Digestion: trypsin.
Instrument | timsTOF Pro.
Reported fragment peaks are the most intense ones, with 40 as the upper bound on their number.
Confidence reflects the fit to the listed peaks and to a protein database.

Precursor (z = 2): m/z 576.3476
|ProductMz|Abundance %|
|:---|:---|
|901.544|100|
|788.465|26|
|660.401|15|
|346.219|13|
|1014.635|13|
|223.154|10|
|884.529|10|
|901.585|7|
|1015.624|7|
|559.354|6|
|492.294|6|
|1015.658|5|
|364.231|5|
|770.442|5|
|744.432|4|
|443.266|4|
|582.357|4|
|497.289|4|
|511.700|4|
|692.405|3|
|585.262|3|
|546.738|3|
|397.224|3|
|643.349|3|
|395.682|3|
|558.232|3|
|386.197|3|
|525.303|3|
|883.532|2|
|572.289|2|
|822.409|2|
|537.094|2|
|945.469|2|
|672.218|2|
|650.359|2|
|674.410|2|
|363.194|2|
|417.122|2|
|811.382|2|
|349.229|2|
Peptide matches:
1) HILQTVATLR (99%)
PTMs: none
Molecular formula: C51H90N16O14
Precursor mass error: -1.4 ppm
Share of listed intensity explained: 74%
Cleavages seen: 6 of 9
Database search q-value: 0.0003
Neutral mass: 1150.681 Da
Order not shown by the fragments: A7-R10
What each peak is:
ion	m/z
a2+	223.15
b3-H2O+	346.22
b3+	364.23
y4-NH3+	443.27
b4+	492.29
y5+	559.35
y6+	660.40
b6-H2O+	674.41
b6+	692.41
y7-H2O+	770.44
y7+	788.47
y8-H2O+	883.53
y8-NH3+	884.53
y8+	901.54
y9+	1014.64